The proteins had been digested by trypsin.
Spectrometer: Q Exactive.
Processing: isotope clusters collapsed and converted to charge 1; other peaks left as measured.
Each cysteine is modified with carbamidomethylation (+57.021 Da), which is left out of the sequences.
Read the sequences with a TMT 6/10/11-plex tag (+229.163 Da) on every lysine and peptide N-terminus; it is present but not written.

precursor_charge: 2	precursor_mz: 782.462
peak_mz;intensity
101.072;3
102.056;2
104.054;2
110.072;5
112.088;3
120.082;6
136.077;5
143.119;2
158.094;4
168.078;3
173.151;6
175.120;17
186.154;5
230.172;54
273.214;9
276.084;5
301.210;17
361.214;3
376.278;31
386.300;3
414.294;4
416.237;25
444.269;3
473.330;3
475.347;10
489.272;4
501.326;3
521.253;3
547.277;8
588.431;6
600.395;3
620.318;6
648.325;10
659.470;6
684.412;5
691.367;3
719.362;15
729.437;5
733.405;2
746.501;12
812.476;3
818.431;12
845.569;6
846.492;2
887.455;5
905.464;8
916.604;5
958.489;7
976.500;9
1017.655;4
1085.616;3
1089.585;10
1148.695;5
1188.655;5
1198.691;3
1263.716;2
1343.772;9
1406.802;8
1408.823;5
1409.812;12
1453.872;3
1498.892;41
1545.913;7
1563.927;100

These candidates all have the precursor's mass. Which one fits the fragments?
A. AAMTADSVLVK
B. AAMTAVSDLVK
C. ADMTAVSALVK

ADMTAVSALVK, listed as C. Ion types: b and y; matched: 8 for A, 8 for B and 20 for C.

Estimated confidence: confident, 99%
Fragment ions: immonium M = 104.054, whole tag = 230.172, a1 = 273.214, b1 = 301.210, y1 = 376.278, b2 = 416.237, y2 = 475.347, b3 = 547.277, y3 = 588.431, b4 = 648.325, y4 = 659.470, a5 = 691.367, b5 = 719.362, y5 = 746.501, b6 = 818.431, y6 = 845.569, b7-18 = 887.455, b7 = 905.464, y7 = 916.604, b8-18 = 958.489, b8 = 976.500, y8 = 1017.655, b9 = 1089.585, y9 = 1148.695, b10 = 1188.655, y10 = 1263.716, p = 1563.927